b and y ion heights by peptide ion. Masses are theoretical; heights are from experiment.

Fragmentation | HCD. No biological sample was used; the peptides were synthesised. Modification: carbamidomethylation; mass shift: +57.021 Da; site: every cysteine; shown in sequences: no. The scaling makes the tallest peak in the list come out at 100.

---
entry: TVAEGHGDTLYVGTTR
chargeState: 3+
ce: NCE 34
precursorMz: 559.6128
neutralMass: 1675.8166
msms:
  175.119: 29  # y1
  201.123: 49  # b2
  267.156: 1  # y5 2+
  276.167: 3  # y2
  298.145: 2  # b6 2+
  377.214: 6  # y3
  434.236: 100  # y4
  434.693: 1  # b9 2+
  533.304: 69  # y5
  541.777: 3  # y10 2+
  595.283: 4  # b6
  610.307: 18  # y11 2+
  622.301: 5  # b12 2+
  638.818: 11  # y12 2+
  696.367: 54  # y6
  703.339: 4  # y13 2+
  738.857: 31  # y14 2+
  767.332: 5  # b8
  788.392: 3  # y15 2+
  809.452: 9  # y7
  868.380: 20  # b9
  910.499: 16  # y8
  981.464: 18  # b10
  1025.526: 10  # y9
  1082.548: 49  # y10
  1144.527: 8  # b11
  1219.607: 2  # y11
  1276.628: 4  # y12

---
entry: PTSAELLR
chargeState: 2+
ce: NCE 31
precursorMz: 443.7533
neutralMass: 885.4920
msms:
  175.119: 23  # y1
  199.108: 34  # b2
  286.140: 4  # b3
  288.203: 4  # y2
  301.187: 1  # y5 2+
  344.703: 1  # y6 2+
  357.177: 2  # b4
  401.287: 9  # y3
  486.219: 4  # b5
  530.330: 23  # y4
  599.304: 2  # b6
  601.367: 18  # y5
  688.399: 100  # y6
  712.388: 1  # b7
  789.446: 85  # y7

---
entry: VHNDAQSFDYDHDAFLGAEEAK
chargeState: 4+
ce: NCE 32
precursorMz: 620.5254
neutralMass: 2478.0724
msms:
  147.113: 20  # y1
  218.150: 33  # y2
  233.606: 4  # b4 2+
  237.135: 42  # b2
  269.124: 9  # b5 2+
  274.140: 14  # y5 2+
  302.650: 5  # y6 2+
  333.154: 6  # b6 2+
  347.193: 14  # y3
  351.178: 14  # b3
  359.193: 2  # y7 2+
  376.670: 3  # b7 2+
  432.727: 2  # y8 2+
  466.204: 28  # b4
  476.235: 20  # y4
  489.225: 1  # y13 3+
  537.242: 46  # b5
  539.218: 1  # b14 3+
  547.272: 23  # y5
  594.288: 8  # y11 2+
  604.294: 100  # y6
  648.287: 3  # y17 3+
  651.802: 4  # y12 2+
  665.300: 18  # b6
  715.292: 6  # b12 2+
  717.378: 25  # y7
  733.333: 9  # y13 2+
  752.332: 9  # b7
  772.805: 19  # b13 2+
  778.330: 1  # b21 3+
  790.847: 25  # y14 2+
  808.324: 41  # b14 2+
  864.381: 24  # y15 2+
  881.858: 13  # b15 2+
  899.401: 5  # b8
  907.897: 26  # y16 2+
  935.483: 8  # y9
  938.400: 1  # b16 2+
  966.911: 1  # b17 2+
  1014.428: 7  # b9
  1050.510: 8  # y10
  1187.569: 4  # y11
  1292.518: 5  # b11
  1302.596: 4  # y12
  1429.577: 1  # b12

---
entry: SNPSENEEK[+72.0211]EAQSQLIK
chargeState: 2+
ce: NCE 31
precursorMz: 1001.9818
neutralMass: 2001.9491
msms:
  147.113: 28  # y1
  202.082: 24  # b2
  260.197: 21  # y2
  299.135: 6  # b3
  373.281: 12  # y3
  386.167: 2  # b4
  501.340: 10  # y4
  515.210: 6  # b5
  544.231: 2  # b9 2+
  588.372: 23  # y5
  623.338: 1  # y10 2+
  629.253: 3  # b6
  644.270: 2  # b11 2+
  716.430: 15  # y6
  758.295: 9  # b7
  787.467: 27  # y7
  809.402: 1  # y13 2+
  815.845: 1  # b14 2+
  872.387: 2  # b15 2+
  887.338: 3  # b8
  901.444: 100  # y15 2+
  916.510: 33  # y8
  1087.454: 3  # b9
  1116.626: 22  # y9
  1216.496: 1  # b10
  1245.668: 20  # y10
  1287.534: 3  # b11
  1374.711: 7  # y11
  1415.592: 1  # b12
  1488.754: 16  # y12
  1617.797: 5  # y13
  1630.683: 1  # b14
  1704.829: 3  # y14
  1801.881: 1  # y15

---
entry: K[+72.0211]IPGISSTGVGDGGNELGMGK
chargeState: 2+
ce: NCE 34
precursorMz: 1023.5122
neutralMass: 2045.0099
msms:
  147.113: 100  # y1
  204.134: 52  # y2
  314.207: 55  # b2
  392.196: 51  # y4
  505.280: 61  # y5
  862.409: 37  # y9
  1034.457: 70  # y11

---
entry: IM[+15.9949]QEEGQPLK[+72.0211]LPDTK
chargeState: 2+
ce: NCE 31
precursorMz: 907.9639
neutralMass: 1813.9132
msms:
  147.113: 44  # y1
  248.160: 25  # y2
  261.127: 33  # b2
  363.187: 3  # y3
  389.185: 24  # b3
  460.240: 100  # y4
  492.292: 6  # y8 2+
  518.228: 17  # b4
  556.322: 1  # y9 2+
  573.324: 54  # y5
  647.271: 11  # b5
  678.347: 3  # b11 2+
  704.292: 5  # b6
  773.440: 21  # y6
  832.351: 7  # b7
  851.422: 3  # y14 2+
  886.524: 4  # y7
  983.577: 48  # y8
  1042.487: 1  # b9
  1111.636: 1  # y9
  1168.657: 18  # y10
  1242.604: 5  # b10
  1297.700: 14  # y11
  1426.742: 1  # y12
  1668.815: 1  # b14

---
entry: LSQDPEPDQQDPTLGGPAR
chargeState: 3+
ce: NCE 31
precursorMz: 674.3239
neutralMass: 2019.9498
msms:
  172.108: 2  # y3 2+
  175.119: 18  # y1
  201.123: 17  # b2
  285.672: 2  # y6 2+
  329.182: 22  # b3
  343.209: 4  # y3
  384.722: 27  # y8 2+
  400.230: 17  # y4
  442.235: 4  # y9 2+
  444.209: 41  # b4
  457.252: 100  # y5
  541.262: 5  # b5
  570.294: 2  # y11 2+
  570.336: 27  # y6
  627.807: 1  # y12 2+
  670.304: 31  # b6
  671.383: 21  # y7
  676.334: 20  # y13 2+
  767.357: 1  # b7
  768.436: 100  # y8
  789.381: 1  # y15 2+
  882.384: 4  # b8
  883.463: 26  # y9
  910.924: 1  # y17 2+
  954.440: 1  # y18 2+
  1010.443: 5  # b9
  1011.522: 6  # y10
  1138.501: 2  # b10
  1139.580: 1  # y11
  1253.528: 6  # b11
  1254.607: 1  # y12
  1351.660: 1  # y13
  1451.629: 1  # b13
  1577.755: 1  # y15

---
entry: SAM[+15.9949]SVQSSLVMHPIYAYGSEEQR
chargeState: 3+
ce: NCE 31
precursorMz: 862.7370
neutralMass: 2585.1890
msms:
  159.076: 31  # b2
  175.119: 15  # y1
  303.178: 19  # y2
  306.112: 25  # b3
  393.144: 20  # b4
  432.220: 5  # y3
  492.212: 5  # b5
  561.263: 8  # y4
  620.271: 4  # b6
  648.295: 5  # y5
  656.812: 10  # y11 2+
  705.316: 15  # y6
  725.341: 19  # y12 2+
  742.865: 2  # b14 2+
  790.862: 7  # y13 2+
  794.335: 6  # b8
  824.397: 2  # b15 2+
  840.396: 16  # y14 2+
  868.380: 14  # y7
  896.938: 8  # y15 2+
  939.417: 21  # y8
  940.454: 35  # y16 2+
  941.447: 10  # b17 2+
  969.958: 3  # b18 2+
  983.970: 52  # y17 2+
  1006.487: 2  # b10
  1047.999: 37  # y18 2+
  1097.533: 17  # y19 2+
  1102.480: 24  # y9
  1137.528: 2  # b11
  1141.050: 33  # y20 2+
  1206.546: 1  # b22 2+
  1214.567: 4  # y21 2+
  1215.564: 6  # y10
  1250.086: 1  # y22 2+
  1312.617: 100  # y11
  1371.640: 1  # b13
  1449.676: 24  # y12
  1580.716: 13  # y13
  1679.785: 8  # y14

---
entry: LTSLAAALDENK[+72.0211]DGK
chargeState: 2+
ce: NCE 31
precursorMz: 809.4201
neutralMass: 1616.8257
msms:
  147.113: 11  # y1
  204.134: 25  # y2
  215.139: 49  # b2
  302.171: 34  # b3
  319.161: 17  # y3
  415.255: 12  # b4
  486.292: 14  # b5
  519.277: 27  # y4
  531.259: 2  # y9 2+
  557.329: 11  # b6
  602.296: 4  # y11 2+
  628.366: 14  # b7
  633.320: 34  # y5
  650.343: 2  # b12 2+
  741.451: 2  # b8
  762.363: 36  # y6
  877.390: 87  # y7
  990.474: 51  # y8
  1061.511: 88  # y9
  1132.548: 100  # y10
  1203.585: 71  # y11
  1299.679: 1  # b12
  1316.669: 4  # y12
  1403.701: 26  # y13
  1414.706: 2  # b13
  1504.749: 1  # y14

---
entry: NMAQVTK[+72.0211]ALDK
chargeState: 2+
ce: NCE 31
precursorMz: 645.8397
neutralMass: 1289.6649
msms:
  147.113: 44  # y1
  246.091: 100  # b2
  262.140: 24  # y2
  317.128: 53  # b3
  374.216: 16  # y6 2+
  375.224: 30  # y3
  423.750: 4  # y7 2+
  445.186: 14  # b4
  446.261: 20  # y4
  523.298: 21  # y9 2+
  747.425: 81  # y6
  845.419: 1  # b7
  846.493: 70  # y7
  916.456: 3  # b8
  974.552: 40  # y8
  1029.540: 1  # b9
  1045.589: 61  # y9
  1176.629: 9  # y10

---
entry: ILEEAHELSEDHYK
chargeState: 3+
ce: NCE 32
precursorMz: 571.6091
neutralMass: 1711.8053
msms:
  147.113: 100  # y1
  227.175: 28  # b2
  281.635: 1  # y4 2+
  310.176: 43  # y2
  347.182: 2  # b6 2+
  447.235: 25  # y3
  485.261: 1  # b4
  562.262: 12  # y4
  579.265: 33  # y9 2+
  614.783: 23  # y10 2+
  679.305: 11  # y11 2+
  691.305: 11  # y5
  693.357: 4  # b6
  743.826: 61  # y12 2+
  778.337: 19  # y6
  800.368: 53  # y13 2+
  822.399: 18  # b7
  891.421: 23  # y7
  1020.463: 30  # y8
  1022.515: 2  # b9
  1157.522: 8  # y9
  1486.645: 1  # y12